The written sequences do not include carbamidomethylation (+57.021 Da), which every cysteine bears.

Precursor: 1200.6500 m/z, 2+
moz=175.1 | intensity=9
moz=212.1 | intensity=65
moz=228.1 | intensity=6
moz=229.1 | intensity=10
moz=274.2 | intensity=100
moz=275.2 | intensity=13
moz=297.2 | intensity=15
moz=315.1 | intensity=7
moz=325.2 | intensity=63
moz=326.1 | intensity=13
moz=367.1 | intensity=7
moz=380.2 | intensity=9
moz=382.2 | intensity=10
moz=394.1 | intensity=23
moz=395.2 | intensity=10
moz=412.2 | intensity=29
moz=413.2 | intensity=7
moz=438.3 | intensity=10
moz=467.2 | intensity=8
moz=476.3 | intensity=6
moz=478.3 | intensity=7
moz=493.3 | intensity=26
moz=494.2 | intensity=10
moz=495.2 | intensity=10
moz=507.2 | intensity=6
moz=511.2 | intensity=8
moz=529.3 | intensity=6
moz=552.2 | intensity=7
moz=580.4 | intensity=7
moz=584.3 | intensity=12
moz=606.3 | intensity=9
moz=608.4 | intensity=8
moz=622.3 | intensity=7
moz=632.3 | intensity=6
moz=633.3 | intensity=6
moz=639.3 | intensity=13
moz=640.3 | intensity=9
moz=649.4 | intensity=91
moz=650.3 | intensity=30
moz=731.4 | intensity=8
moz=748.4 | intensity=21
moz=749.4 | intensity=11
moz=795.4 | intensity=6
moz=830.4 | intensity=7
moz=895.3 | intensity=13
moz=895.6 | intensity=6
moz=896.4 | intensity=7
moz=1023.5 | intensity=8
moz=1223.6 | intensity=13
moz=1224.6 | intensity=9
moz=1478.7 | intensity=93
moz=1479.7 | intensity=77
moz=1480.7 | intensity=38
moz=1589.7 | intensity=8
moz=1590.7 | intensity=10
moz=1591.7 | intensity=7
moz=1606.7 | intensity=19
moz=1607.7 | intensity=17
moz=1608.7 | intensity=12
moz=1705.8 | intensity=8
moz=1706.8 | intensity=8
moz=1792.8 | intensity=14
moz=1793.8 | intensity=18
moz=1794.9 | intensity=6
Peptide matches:
1) GIIPNISVQPSASLQFVPYDVR (high)
Modifications: none
Elemental formula: C110H174N28O32
Theoretical neutral mass: 2399.2849 Da
Error: +0.2 ppm
Source protein: 5-methyltetrahydropteroyltriglutamate--homocysteine methyltransferase (metE, Q117R7)
Position in protein: 306-327
Protein's organism: Trichodesmium erythraeum
Order not fixed by the main ion series: G1-N5, P10-A12, S13-L14, Y19-D20
Assignments:
mz,ion
175.1,y1
274.2,y2
552.2,y4
649.4,y5
748.4,y6
895.3,y7
1023.5,y8
1223.6,y10
1478.7,y13
1606.7,y14
1705.8,y15
1792.8,y16
495.2,b5
608.4,b6
632.3,y5-NH3
1589.7,y14-NH3
478.3,b5-NH3
467.2,a5
580.4,a6
650.3,y5 isotope
749.4,y6 isotope
1224.6,y10 isotope
1479.7,y13 isotope
1590.7,y14-NH3 isotope
1607.7,y14 isotope
1706.8,y15 isotope
1793.8,y16 isotope

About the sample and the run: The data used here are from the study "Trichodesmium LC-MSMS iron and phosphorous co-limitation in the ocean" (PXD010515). The specimen is from Trichodesmium erythraeum IMS101. Enzyme: trypsin. Measured on Orbitrap Fusion. Fragment m/z values are accurate only to about 0.5.